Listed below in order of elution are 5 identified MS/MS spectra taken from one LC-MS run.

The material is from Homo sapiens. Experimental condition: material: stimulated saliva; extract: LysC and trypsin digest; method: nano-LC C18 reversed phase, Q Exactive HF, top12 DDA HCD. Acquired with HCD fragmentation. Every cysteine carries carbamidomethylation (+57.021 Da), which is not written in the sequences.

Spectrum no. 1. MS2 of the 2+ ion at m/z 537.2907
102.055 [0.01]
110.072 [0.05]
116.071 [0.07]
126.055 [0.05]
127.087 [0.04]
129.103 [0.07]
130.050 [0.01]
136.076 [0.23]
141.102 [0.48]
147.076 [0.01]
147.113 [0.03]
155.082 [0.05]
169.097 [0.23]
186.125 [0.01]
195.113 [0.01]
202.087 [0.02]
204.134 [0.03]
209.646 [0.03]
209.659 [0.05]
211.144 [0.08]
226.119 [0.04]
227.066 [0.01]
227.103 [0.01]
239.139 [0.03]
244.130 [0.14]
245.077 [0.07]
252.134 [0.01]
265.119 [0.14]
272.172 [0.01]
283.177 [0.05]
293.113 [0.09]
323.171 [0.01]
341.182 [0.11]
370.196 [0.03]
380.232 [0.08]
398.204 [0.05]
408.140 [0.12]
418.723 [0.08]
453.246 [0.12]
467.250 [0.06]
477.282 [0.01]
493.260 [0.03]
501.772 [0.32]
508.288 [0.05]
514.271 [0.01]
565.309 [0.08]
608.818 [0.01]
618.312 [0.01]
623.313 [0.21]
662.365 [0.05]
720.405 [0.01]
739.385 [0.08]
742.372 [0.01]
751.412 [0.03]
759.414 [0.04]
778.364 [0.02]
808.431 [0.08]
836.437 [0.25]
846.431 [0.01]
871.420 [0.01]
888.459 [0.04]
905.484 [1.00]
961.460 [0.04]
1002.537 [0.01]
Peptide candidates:
- APPGKPQGPPQ [high, 99%]
Precursor error: +0.3 ppm; Bond coverage: 9 of 10; Order not shown by the fragments: P6-Q7
Fragment matches: 127.087 (internal PG-CO), 130.050 (y1-NH3), 141.102 (a2), 147.076 (y1), 155.082 (internal PG), 169.097 (b2), 186.125 (internal GK), 195.113 (internal PP), 226.119 (y2-H2O), 227.103 (y2-NH3), 244.130 (y2), 252.134 (internal PPG), 283.177 (internal PGK), 323.171 (b4), 341.182 (y3), 380.232 (internal PPGK), 398.204 (y4), 453.246 (y9++), 477.282 (internal PPGKP), 493.260 (y10-NH3++), 501.772 (y10++), 508.288 (internal PGKPQ), 565.309 (internal PGKPQG), 623.313 (y6), 751.412 (y7), 808.431 (y8), 888.459 (y9-NH3), 905.484 (y9), 1002.537 (y10)

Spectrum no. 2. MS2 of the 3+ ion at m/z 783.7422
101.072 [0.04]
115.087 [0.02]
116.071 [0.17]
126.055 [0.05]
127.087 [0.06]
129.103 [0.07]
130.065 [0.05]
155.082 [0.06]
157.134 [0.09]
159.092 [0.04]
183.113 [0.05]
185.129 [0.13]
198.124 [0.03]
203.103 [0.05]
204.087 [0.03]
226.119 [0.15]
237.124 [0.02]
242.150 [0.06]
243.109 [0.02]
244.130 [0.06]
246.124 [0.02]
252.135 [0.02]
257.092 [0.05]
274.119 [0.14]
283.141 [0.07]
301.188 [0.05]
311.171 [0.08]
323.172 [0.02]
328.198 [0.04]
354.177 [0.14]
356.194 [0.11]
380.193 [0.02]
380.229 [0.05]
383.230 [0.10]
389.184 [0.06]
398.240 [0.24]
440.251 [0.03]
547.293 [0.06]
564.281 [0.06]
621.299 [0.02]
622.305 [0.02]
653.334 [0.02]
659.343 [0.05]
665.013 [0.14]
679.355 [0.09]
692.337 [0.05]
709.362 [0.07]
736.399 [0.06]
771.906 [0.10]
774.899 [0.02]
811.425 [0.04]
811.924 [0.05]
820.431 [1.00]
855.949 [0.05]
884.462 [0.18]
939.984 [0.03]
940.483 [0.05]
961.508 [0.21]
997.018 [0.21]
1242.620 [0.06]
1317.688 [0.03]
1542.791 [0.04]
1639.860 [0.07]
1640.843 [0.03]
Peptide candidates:
- IAGNPQGAPPQGGNKPQGPPSPPGK picked at isotope +1 [fairly high, 90%]
Bond coverage: 12 of 24; Protein match: Basic salivary proline-rich protein 2 (PRB2, P02812); Order not shown by the fragments: I1-A2, P5-Q6, P10-Q11, G12-K15, P16-Q17, G18-S21, P23-K25
Fragment matches: 101.072 (immonium Q), 127.087 (internal GP-CO), 129.103 (y1-H2O), 155.082 (internal GP), 157.134 (a2), 185.129 (b2), 198.124 (internal PQ-CO), 226.119 (internal PQ), 242.150 (b3), 243.109 (internal AGN), 252.135 (internal GPP), 283.141 (internal PQG), 301.188 (y3), 323.172 (internal PPQ), 328.198 (a4), 354.177 (internal PQGA), 356.194 (b4), 380.193 (internal PPQG), 380.229 (y4-H2O), 398.240 (y4), 564.281 (b6-NH3), 621.299 (b7-NH3), 622.305 (b7-NH3 isotope), 659.343 (y14++), 692.337 (b8-NH3), 709.362 (b8), 736.399 (y8), 771.906 (y16++), 811.425 (y17-H2O++), 811.924 (y17-NH3++), 820.431 (y17++), 855.949 (y18++), 884.462 (y19++), 939.984 (y20-NH3++), 940.483 (y20-NH3++ isotope), 961.508 (y10), 997.018 (y21++), 1317.688 (y14), 1542.791 (y16), 1639.860 (y17)

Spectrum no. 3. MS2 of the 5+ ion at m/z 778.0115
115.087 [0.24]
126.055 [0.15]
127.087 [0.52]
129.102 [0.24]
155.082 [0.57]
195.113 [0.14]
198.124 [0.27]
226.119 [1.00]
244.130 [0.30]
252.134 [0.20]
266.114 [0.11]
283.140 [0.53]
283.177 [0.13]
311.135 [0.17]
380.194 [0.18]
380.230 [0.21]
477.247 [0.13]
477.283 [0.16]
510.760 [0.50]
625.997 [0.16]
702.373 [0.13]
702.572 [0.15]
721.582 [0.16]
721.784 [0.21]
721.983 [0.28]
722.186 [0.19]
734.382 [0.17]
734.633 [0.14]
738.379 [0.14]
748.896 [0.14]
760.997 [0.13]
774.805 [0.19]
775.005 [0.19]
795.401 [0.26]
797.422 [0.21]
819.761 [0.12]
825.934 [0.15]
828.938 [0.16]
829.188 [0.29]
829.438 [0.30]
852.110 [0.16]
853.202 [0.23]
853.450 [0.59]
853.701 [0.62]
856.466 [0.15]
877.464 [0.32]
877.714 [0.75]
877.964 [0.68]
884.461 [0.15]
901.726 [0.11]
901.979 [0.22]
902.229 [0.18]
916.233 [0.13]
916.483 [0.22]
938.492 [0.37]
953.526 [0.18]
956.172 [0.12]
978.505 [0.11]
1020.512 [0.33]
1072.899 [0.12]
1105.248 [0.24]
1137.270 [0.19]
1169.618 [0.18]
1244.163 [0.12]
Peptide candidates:
- PQGPPPPPGKPQGPPPQGGNKPQGPPPPGKPQGPPPQGDK [fairly high, 90%]
Precursor error: +3.5 ppm; Bond coverage: 16 of 39; Order not shown by the fragments: P1-Q2, P6-K10, P11-G13, P16-K21, P22-Q23, P27-K30, P31-Q32, P34-K40
Fragment matches: 129.102 (y1-H2O), 198.124 (a2), 226.119 (b2), 244.130 (y2-H2O), 252.134 (internal GPP), 266.114 (b3-NH3), 283.140 (b3), 283.177 (internal PGK), 380.194 (b4), 380.230 (internal PPGK), 477.247 (b5), 477.283 (internal PPPGK), 510.760 (y10++), 625.997 (y19+++), 721.582 (y37^5), 721.784 (y37^5 isotope), 721.983 (y37^5 2nd isotope), 722.186 (y37^5 3rd isotope), 738.379 (y7), 748.896 (y15++), 795.401 (y8), 797.422 (y16++), 819.761 (y25+++), 825.934 (y17++), 852.110 (y26+++), 884.461 (y27+++), 938.492 (y19++), 953.526 (b10), 956.172 (b30+++), 978.505 (y30+++), 1020.512 (y10), 1137.270 (y35+++), 1169.618 (y36+++), 1244.163 (b26++)

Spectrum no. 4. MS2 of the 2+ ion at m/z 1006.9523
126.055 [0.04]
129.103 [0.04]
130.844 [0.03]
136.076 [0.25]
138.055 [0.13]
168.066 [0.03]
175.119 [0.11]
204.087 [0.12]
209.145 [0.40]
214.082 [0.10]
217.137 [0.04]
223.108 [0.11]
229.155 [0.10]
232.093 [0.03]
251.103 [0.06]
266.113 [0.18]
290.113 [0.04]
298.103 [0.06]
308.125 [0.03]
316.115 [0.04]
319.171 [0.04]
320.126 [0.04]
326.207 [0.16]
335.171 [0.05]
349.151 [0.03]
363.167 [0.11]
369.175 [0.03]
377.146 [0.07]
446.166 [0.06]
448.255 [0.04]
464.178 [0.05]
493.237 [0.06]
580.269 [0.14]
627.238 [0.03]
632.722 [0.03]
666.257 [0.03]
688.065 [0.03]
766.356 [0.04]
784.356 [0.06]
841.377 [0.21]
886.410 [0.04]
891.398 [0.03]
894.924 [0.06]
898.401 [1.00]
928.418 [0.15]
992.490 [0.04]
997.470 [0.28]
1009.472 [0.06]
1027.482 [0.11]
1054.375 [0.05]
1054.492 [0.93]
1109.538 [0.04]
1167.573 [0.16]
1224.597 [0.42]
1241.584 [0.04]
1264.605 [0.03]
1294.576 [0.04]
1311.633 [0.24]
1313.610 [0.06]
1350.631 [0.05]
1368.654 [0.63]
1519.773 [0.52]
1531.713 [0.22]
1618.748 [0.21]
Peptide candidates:
- GSSYSYGSGLGVGGGFSSSSGR [high, 99%]
Precursor error: +1.4 ppm; Bond coverage: 16 of 21; Order not shown by the fragments: G1-S3, G15-F16, S20-G21
Fragment matches: 136.076 (immonium Y), 175.119 (y1), 214.082 (b3-H2O), 223.108 (internal SY-CO), 232.093 (b3), 251.103 (internal SY), 290.113 (internal SYG-H2O), 308.125 (internal SYG), 319.171 (y3), 349.151 (internal GGFS), 377.146 (b4-H2O), 464.178 (b5-H2O), 493.237 (y5), 580.269 (y6), 627.238 (b6-H2O), 766.356 (y17++), 784.356 (y8), 841.377 (y9), 898.401 (y10), 997.470 (y11), 1054.492 (y12), 1167.573 (y13), 1224.597 (y14), 1311.633 (y15), 1350.631 (y16-H2O), 1368.654 (y16), 1531.713 (y17), 1618.748 (y18)

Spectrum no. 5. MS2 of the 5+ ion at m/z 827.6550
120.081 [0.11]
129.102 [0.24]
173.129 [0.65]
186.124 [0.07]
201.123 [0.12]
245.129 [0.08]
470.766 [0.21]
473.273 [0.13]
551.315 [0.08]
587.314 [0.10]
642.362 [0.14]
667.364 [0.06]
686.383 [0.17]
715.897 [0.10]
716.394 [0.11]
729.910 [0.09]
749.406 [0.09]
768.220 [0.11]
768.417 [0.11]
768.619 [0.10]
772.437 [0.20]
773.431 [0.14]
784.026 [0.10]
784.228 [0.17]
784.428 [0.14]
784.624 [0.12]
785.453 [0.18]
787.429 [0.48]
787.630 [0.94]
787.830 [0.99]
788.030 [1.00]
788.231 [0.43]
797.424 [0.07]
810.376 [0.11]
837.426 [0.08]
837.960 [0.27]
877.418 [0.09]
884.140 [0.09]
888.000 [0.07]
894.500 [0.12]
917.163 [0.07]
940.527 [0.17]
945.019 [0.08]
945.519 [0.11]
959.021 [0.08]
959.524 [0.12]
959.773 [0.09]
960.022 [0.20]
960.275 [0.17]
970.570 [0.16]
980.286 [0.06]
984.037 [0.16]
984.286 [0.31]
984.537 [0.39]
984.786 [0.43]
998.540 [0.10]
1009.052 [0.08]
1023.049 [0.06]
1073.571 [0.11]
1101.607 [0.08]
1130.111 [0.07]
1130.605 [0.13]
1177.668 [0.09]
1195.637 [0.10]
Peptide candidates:
- SIPPEVKFNKPFVFLMIEQNTKSPLFMGKVVNPTQK picked at isotope +1 [fairly high, 90%]
Bond coverage: 18 of 35; Protein match: Alpha-1-antitrypsin (SERPINA1, P01009); Order not shown by the fragments: S1-I2, P3-K10, P11-F12, F14-L15, T21-K22, P24-F26, G28-K29, P33-K36
Fragment matches: 120.081 (immonium F), 129.102 (y1-H2O), 173.129 (a2), 201.123 (b2), 473.273 (y4), 551.315 (internal PPEVK), 587.314 (y5), 686.383 (y6), 729.910 (y13++), 773.431 (y14++), 785.453 (y7), 787.429 (y34^5), 787.630 (y34^5 isotope), 787.830 (y34^5 2nd isotope), 788.030 (y34^5 3rd isotope), 797.424 (y21+++), 884.140 (y23+++), 888.000 (y16++), 917.163 (y24+++), 945.019 (y17++), 945.519 (y17++ isotope), 970.570 (y9), 998.540 (y26+++), 1009.052 (y18++), 1073.571 (y19++), 1101.607 (y10), 1130.111 (y20++), 1130.605 (y20++ isotope), 1195.637 (y21++)